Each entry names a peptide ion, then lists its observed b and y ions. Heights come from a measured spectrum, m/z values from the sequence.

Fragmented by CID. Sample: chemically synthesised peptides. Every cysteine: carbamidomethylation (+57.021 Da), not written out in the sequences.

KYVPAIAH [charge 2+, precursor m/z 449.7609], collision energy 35
mz:156.08, relInt:25, assignment:y1
mz:227.11, relInt:15, assignment:y2
mz:254.65, relInt:2, assignment:y5++
mz:292.17, relInt:10, assignment:b2
mz:340.20, relInt:5, assignment:y3
mz:372.23, relInt:1, assignment:b7++
mz:391.23, relInt:32, assignment:b3
mz:411.24, relInt:3, assignment:y4
mz:508.29, relInt:100, assignment:y5
mz:559.32, relInt:3, assignment:b5
mz:607.36, relInt:50, assignment:y6
mz:672.41, relInt:13, assignment:b6
mz:743.45, relInt:41, assignment:b7
mz:770.42, relInt:84, assignment:y7

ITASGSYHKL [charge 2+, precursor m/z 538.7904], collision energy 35
mz:215.14, relInt:19, assignment:b2
mz:260.20, relInt:17, assignment:y2
mz:286.18, relInt:1, assignment:b3
mz:352.69, relInt:3, assignment:y6++
mz:373.21, relInt:7, assignment:b4
mz:396.21, relInt:7, assignment:y7++
mz:397.26, relInt:14, assignment:y3
mz:409.20, relInt:3, assignment:b8++
mz:430.23, relInt:98, assignment:b5
mz:431.72, relInt:81, assignment:y8++
mz:473.24, relInt:63, assignment:b9++
mz:482.25, relInt:100, assignment:y9++
mz:517.26, relInt:14, assignment:b6
mz:560.32, relInt:8, assignment:y4
mz:647.35, relInt:12, assignment:y5
mz:680.33, relInt:5, assignment:b7
mz:704.37, relInt:35, assignment:y6
mz:791.40, relInt:38, assignment:y7
mz:817.38, relInt:35, assignment:b8
mz:862.44, relInt:80, assignment:y8
mz:945.48, relInt:8, assignment:b9
mz:963.49, relInt:17, assignment:y9

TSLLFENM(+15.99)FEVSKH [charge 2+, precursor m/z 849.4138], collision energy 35
mz:284.17, relInt:28, assignment:y2
mz:302.17, relInt:12, assignment:b3
mz:371.20, relInt:28, assignment:y3
mz:415.26, relInt:12, assignment:b4
mz:470.27, relInt:20, assignment:y4
mz:562.32, relInt:8, assignment:b5
mz:599.31, relInt:12, assignment:y5
mz:642.29, relInt:40, assignment:y10++
mz:691.37, relInt:8, assignment:b6
mz:698.83, relInt:64, assignment:y11++
mz:746.38, relInt:32, assignment:y6
mz:755.37, relInt:60, assignment:y12++
mz:798.89, relInt:16, assignment:y13++
mz:805.41, relInt:8, assignment:b7
mz:893.42, relInt:16, assignment:y7
mz:952.44, relInt:8, assignment:b8
mz:1007.46, relInt:68, assignment:y8
mz:1099.51, relInt:4, assignment:b9
mz:1136.50, relInt:88, assignment:y9
mz:1228.56, relInt:16, assignment:b10
mz:1283.57, relInt:100, assignment:y10
mz:1327.62, relInt:28, assignment:b11
mz:1396.66, relInt:20, assignment:y11
mz:1414.66, relInt:8, assignment:b12
mz:1542.75, relInt:20, assignment:b13

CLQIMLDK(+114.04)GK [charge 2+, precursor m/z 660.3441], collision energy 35
mz:204.13, relInt:2, assignment:y2
mz:274.12, relInt:19, assignment:b2
mz:402.18, relInt:59, assignment:b3
mz:403.22, relInt:9, assignment:y6++
mz:446.27, relInt:36, assignment:y3
mz:459.76, relInt:1, assignment:y7++
mz:515.26, relInt:51, assignment:b4
mz:523.79, relInt:6, assignment:y8++
mz:558.78, relInt:2, assignment:b8++
mz:561.30, relInt:47, assignment:y4
mz:580.33, relInt:2, assignment:y9++
mz:587.29, relInt:1, assignment:b9++
mz:646.31, relInt:22, assignment:b5
mz:674.38, relInt:52, assignment:y5
mz:759.39, relInt:20, assignment:b6
mz:805.42, relInt:100, assignment:y6
mz:874.42, relInt:16, assignment:b7
mz:918.51, relInt:65, assignment:y7
mz:1046.57, relInt:44, assignment:y8
mz:1116.55, relInt:9, assignment:b8
mz:1173.58, relInt:3, assignment:b9

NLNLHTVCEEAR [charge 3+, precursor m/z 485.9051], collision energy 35
mz:228.13, relInt:12, assignment:b2
mz:246.16, relInt:4, assignment:y2
mz:332.64, relInt:5, assignment:y5++
mz:342.18, relInt:1, assignment:b3
mz:375.20, relInt:3, assignment:y3
mz:382.17, relInt:4, assignment:y6++
mz:396.72, relInt:4, assignment:b7++
mz:432.70, relInt:1, assignment:y7++
mz:455.26, relInt:1, assignment:b4
mz:476.74, relInt:13, assignment:b8++
mz:501.23, relInt:5, assignment:y8++
mz:504.24, relInt:7, assignment:y4
mz:557.77, relInt:9, assignment:y9++
mz:592.32, relInt:1, assignment:b5
mz:605.78, relInt:11, assignment:b10++
mz:614.79, relInt:100, assignment:y10++
mz:664.27, relInt:11, assignment:y5
mz:671.33, relInt:5, assignment:y11++
mz:792.44, relInt:2, assignment:b7

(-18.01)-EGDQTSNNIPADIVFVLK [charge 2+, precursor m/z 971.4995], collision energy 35
mz:359.27, relInt:3, assignment:y3
mz:412.15, relInt:1, assignment:b4
mz:506.33, relInt:7, assignment:y4
mz:513.19, relInt:4, assignment:b5
mz:600.23, relInt:1, assignment:b6
mz:605.40, relInt:4, assignment:y5
mz:714.27, relInt:4, assignment:b7
mz:715.41, relInt:2, assignment:y13++
mz:718.49, relInt:2, assignment:y6
mz:765.93, relInt:1, assignment:y14++
mz:828.31, relInt:11, assignment:b8
mz:833.51, relInt:3, assignment:y7
mz:887.47, relInt:2, assignment:y16++
mz:904.55, relInt:2, assignment:y8
mz:915.98, relInt:2, assignment:y17++
mz:941.40, relInt:98, assignment:b9
mz:1001.60, relInt:100, assignment:y9
mz:1038.45, relInt:2, assignment:b10
mz:1109.49, relInt:3, assignment:b11
mz:1114.69, relInt:8, assignment:y10
mz:1224.51, relInt:1, assignment:b12
mz:1228.73, relInt:5, assignment:y11
mz:1337.60, relInt:2, assignment:b13
mz:1342.77, relInt:3, assignment:y12
mz:1429.80, relInt:2, assignment:y13
mz:1436.67, relInt:3, assignment:b14
mz:1583.73, relInt:1, assignment:b15
mz:1682.80, relInt:4, assignment:b16

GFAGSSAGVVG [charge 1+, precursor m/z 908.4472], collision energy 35
mz:402.23, relInt:1, assignment:y5
mz:420.19, relInt:2, assignment:b5
mz:489.27, relInt:4, assignment:y6
mz:507.22, relInt:2, assignment:b6
mz:576.30, relInt:2, assignment:y7
mz:578.26, relInt:5, assignment:b7
mz:633.32, relInt:1, assignment:y8
mz:635.28, relInt:4, assignment:b8
mz:734.35, relInt:68, assignment:b9
mz:833.42, relInt:100, assignment:b10
mz:851.43, relInt:1, assignment:y10

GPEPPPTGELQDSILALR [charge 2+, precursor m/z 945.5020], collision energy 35
mz:672.44, relInt:3, assignment:y6
mz:706.89, relInt:3, assignment:y13++
mz:755.42, relInt:8, assignment:y14++
mz:803.94, relInt:100, assignment:y15++
mz:1028.61, relInt:1, assignment:y9
mz:1214.67, relInt:2, assignment:y11
mz:1218.56, relInt:1, assignment:b12
mz:1412.77, relInt:2, assignment:y13
mz:1509.83, relInt:3, assignment:y14
mz:1606.88, relInt:1, assignment:y15

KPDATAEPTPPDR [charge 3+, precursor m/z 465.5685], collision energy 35
mz:175.12, relInt:4, assignment:y1
mz:226.15, relInt:4, assignment:b2
mz:242.63, relInt:43, assignment:y4++
mz:341.68, relInt:100, assignment:y6++
mz:357.18, relInt:26, assignment:b7++
mz:387.20, relInt:9, assignment:y3
mz:406.20, relInt:4, assignment:y7++
mz:456.23, relInt:100, assignment:b9++
mz:484.25, relInt:57, assignment:y4
mz:584.30, relInt:13, assignment:b6
mz:585.30, relInt:13, assignment:y5
mz:682.35, relInt:13, assignment:y6
mz:713.35, relInt:70, assignment:b7
mz:911.45, relInt:13, assignment:b9

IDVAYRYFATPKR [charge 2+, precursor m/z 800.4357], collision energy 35
mz:400.27, relInt:2, assignment:y3
mz:501.31, relInt:1, assignment:y4
mz:572.35, relInt:1, assignment:y5
mz:686.38, relInt:100, assignment:y11++
mz:718.39, relInt:2, assignment:b6
mz:719.42, relInt:3, assignment:y6
mz:882.48, relInt:6, assignment:y7
mz:1099.56, relInt:1, assignment:b9
mz:1200.60, relInt:3, assignment:b10
mz:1201.65, relInt:1, assignment:y9
mz:1425.75, relInt:12, assignment:b12

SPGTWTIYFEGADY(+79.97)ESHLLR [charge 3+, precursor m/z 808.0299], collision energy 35
mz:242.11, relInt:2, assignment:b3
mz:288.20, relInt:5, assignment:y2
mz:313.19, relInt:2, assignment:y5++
mz:343.16, relInt:9, assignment:b4
mz:377.71, relInt:2, assignment:y6++
mz:401.29, relInt:12, assignment:y3
mz:499.23, relInt:10, assignment:y7++
mz:529.24, relInt:7, assignment:b5
mz:538.35, relInt:7, assignment:y4
mz:556.74, relInt:11, assignment:y8++
mz:592.26, relInt:9, assignment:y9++
mz:620.77, relInt:34, assignment:y10++
mz:625.38, relInt:14, assignment:y5
mz:630.29, relInt:11, assignment:b6
mz:685.29, relInt:11, assignment:y11++
mz:743.37, relInt:14, assignment:b7
mz:754.42, relInt:12, assignment:y6
mz:758.83, relInt:25, assignment:y12++
mz:840.36, relInt:74, assignment:y13++
mz:896.90, relInt:29, assignment:y14++
mz:906.44, relInt:6, assignment:b8
mz:947.42, relInt:86, assignment:y15++
mz:997.45, relInt:21, assignment:y7
mz:1011.40, relInt:8, assignment:b17++
mz:1040.46, relInt:100, assignment:y16++
mz:1053.50, relInt:6, assignment:b9
mz:1067.94, relInt:7, assignment:b18++
mz:1090.99, relInt:19, assignment:y17++
mz:1112.48, relInt:17, assignment:y8
mz:1119.50, relInt:54, assignment:y18++
mz:1124.49, relInt:10, assignment:b19++
mz:1168.03, relInt:4, assignment:y19++
mz:1182.55, relInt:3, assignment:b10
mz:1183.51, relInt:8, assignment:y9
mz:1239.57, relInt:4, assignment:b11
mz:1240.54, relInt:12, assignment:y10
mz:1310.61, relInt:1, assignment:b12
mz:1369.58, relInt:1, assignment:y11
mz:1425.63, relInt:3, assignment:b13
mz:1516.65, relInt:3, assignment:y12
mz:1679.71, relInt:2, assignment:y13

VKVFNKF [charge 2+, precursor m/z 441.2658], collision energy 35
mz:166.09, relInt:38, assignment:y1
mz:228.17, relInt:15, assignment:b2
mz:278.15, relInt:2, assignment:y4++
mz:294.18, relInt:9, assignment:y2
mz:294.68, relInt:3, assignment:b5++
mz:327.24, relInt:25, assignment:b3
mz:358.73, relInt:9, assignment:b6++
mz:391.73, relInt:9, assignment:y6++
mz:408.22, relInt:11, assignment:y3
mz:474.31, relInt:16, assignment:b4
mz:555.29, relInt:29, assignment:y4
mz:588.35, relInt:12, assignment:b5
mz:654.36, relInt:100, assignment:y5
mz:716.45, relInt:48, assignment:b6

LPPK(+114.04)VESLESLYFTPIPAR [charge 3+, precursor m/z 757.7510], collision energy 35
mz:277.18, relInt:2, assignment:y5++
mz:325.21, relInt:2, assignment:b5++
mz:327.70, relInt:1, assignment:y6++
mz:343.21, relInt:18, assignment:y3
mz:401.23, relInt:1, assignment:y7++
mz:456.29, relInt:2, assignment:y4
mz:482.77, relInt:1, assignment:y8++
mz:489.78, relInt:1, assignment:b8++
mz:539.31, relInt:2, assignment:y9++
mz:550.33, relInt:1, assignment:b4
mz:553.35, relInt:100, assignment:y5
mz:554.31, relInt:31, assignment:b9++
mz:582.82, relInt:2, assignment:y10++
mz:597.82, relInt:7, assignment:b10++
mz:647.35, relInt:1, assignment:y11++
mz:649.40, relInt:3, assignment:b5
mz:654.39, relInt:85, assignment:y6
mz:703.89, relInt:2, assignment:y12++
mz:735.90, relInt:32, assignment:b12++
mz:747.40, relInt:2, assignment:y13++
mz:778.45, relInt:4, assignment:b6
mz:801.46, relInt:63, assignment:y7
mz:809.43, relInt:19, assignment:b13++
mz:811.92, relInt:2, assignment:y14++
mz:859.95, relInt:35, assignment:b14++
mz:865.48, relInt:2, assignment:b7
mz:908.48, relInt:4, assignment:b15++
mz:964.53, relInt:44, assignment:y8
mz:978.56, relInt:3, assignment:b8
mz:982.53, relInt:1, assignment:y16++
mz:1013.55, relInt:2, assignment:b17++
mz:1031.05, relInt:5, assignment:y17++
mz:1049.07, relInt:2, assignment:b18++
mz:1077.61, relInt:2, assignment:y9
mz:1107.60, relInt:3, assignment:b9
mz:1164.64, relInt:1, assignment:y10
mz:1194.64, relInt:2, assignment:b10
mz:1307.72, relInt:3, assignment:b11
mz:1470.78, relInt:2, assignment:b12

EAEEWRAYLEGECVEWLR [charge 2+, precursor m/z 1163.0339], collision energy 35
mz:474.28, relInt:14, assignment:y3
mz:603.32, relInt:3, assignment:y4
mz:702.39, relInt:2, assignment:y5
mz:762.86, relInt:3, assignment:y12++
mz:801.35, relInt:6, assignment:b6
mz:840.91, relInt:3, assignment:y13++
mz:862.42, relInt:17, assignment:y6
mz:872.39, relInt:2, assignment:b7
mz:926.40, relInt:2, assignment:b15++
mz:933.95, relInt:100, assignment:y14++
mz:991.47, relInt:3, assignment:y7
mz:998.47, relInt:31, assignment:y15++
mz:1019.44, relInt:2, assignment:b16++
mz:1035.45, relInt:4, assignment:b8
mz:1048.49, relInt:44, assignment:y8
mz:1062.99, relInt:1, assignment:y16++
mz:1098.51, relInt:36, assignment:y17++
mz:1148.54, relInt:4, assignment:b9
mz:1177.53, relInt:8, assignment:y9
mz:1277.58, relInt:22, assignment:b10
mz:1290.61, relInt:10, assignment:y10
mz:1334.60, relInt:2, assignment:b11
mz:1453.68, relInt:9, assignment:y11
mz:1463.64, relInt:9, assignment:b12
mz:1524.72, relInt:17, assignment:y12
mz:1722.74, relInt:2, assignment:b14
mz:1851.79, relInt:8, assignment:b15